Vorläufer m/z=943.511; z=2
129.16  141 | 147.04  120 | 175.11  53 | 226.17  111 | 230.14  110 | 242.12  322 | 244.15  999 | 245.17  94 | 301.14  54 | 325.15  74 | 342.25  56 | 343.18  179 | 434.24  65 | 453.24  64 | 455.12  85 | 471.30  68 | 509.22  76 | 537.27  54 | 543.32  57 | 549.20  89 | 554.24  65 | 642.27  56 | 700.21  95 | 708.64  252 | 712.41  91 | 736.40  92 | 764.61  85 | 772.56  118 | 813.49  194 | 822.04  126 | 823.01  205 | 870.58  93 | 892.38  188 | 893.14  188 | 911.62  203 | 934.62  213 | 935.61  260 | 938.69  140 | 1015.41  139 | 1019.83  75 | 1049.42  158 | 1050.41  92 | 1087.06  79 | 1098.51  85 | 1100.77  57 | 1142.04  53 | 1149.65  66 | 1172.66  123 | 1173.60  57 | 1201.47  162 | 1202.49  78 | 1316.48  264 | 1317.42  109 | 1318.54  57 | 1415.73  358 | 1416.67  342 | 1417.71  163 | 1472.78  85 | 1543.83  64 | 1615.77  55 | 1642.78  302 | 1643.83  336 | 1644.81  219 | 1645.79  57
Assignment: IQTQPGYANTLREAVPK, probability 99%
Molecular formula: C83H136N24O26; Calculated monoisotopic mass: 1885.0058 Da; Bond coverage: 7 of 16; Organism: Mus musculus; Neutral mass: 1885.007 Da; Order taken from the database: I1-Q2, T3-Q4, P5-Y7, A8-R12, A14-V15
Ions assigned:
129.16  141 <y1-H2O+> | 147.04  120 <y1+> | 175.11  53 <?> | 226.17  111 <y2-H2O+> | 230.14  110 <?> | 242.12  322 <b2+> | 244.15  999 <y2+> | 245.17  94 <?> | 301.14  54 <?> | 325.15  74 <?> | 342.25  56 <?> | 343.18  179 <b3+ or y3+> | 434.24  65 <?> | 453.24  64 <b4-H2O+> | 455.12  85 <?> | 471.30  68 <b4+> | 509.22  76 <?> | 537.27  54 <?> | 543.32  57 <y5+> | 549.20  89 <?> | 554.24  65 <?> | 642.27  56 <?> | 700.21  95 <?> | 708.64  252 <y13++> | 712.41  91 <?> | 736.40  92 <?> | 764.61  85 <?> | 772.56  118 <y14++ or b14++> | 813.49  194 <?> | 822.04  126 <b15++> | 823.01  205 <y15++> | 870.58  93 <b16++> | 892.38  188 <?> | 893.14  188 <?> | 911.62  203 <?> | 934.62  213 <precursor-H2O++> | 935.61  260 <?> | 938.69  140 <?> | 1015.41  139 <?> | 1019.83  75 <?> | 1049.42  158 <?> | 1050.41  92 <?> | 1087.06  79 <?> | 1098.51  85 <y10+> | 1100.77  57 <?> | 1142.04  53 <?> | 1149.65  66 <?> | 1172.66  123 <?> | 1173.60  57 <?> | 1201.47  162 <?> | 1202.49  78 <?> | 1316.48  264 <?> | 1317.42  109 <?> | 1318.54  57 <?> | 1415.73  358 <y13+> | 1416.67  342 <y13+ M+1> | 1417.71  163 <?> | 1472.78  85 <b13+> | 1543.83  64 <?> | 1615.77  55 <?> | 1642.78  302 <b15+> | 1643.83  336 <b15+ M+1> | 1644.81  219 <y15+> | 1645.79  57 <y15+ M+1>

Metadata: The origin of the sample is Mus musculus. The sample: strain: Swiss; material: brain synaptic membrane fraction; time: postnatal day 15. Proteolytic enzyme: trypsin. Instrument: Orbitrap Fusion, HCD. Fragments were measured at unit resolution, so match them within 0.5 m/z.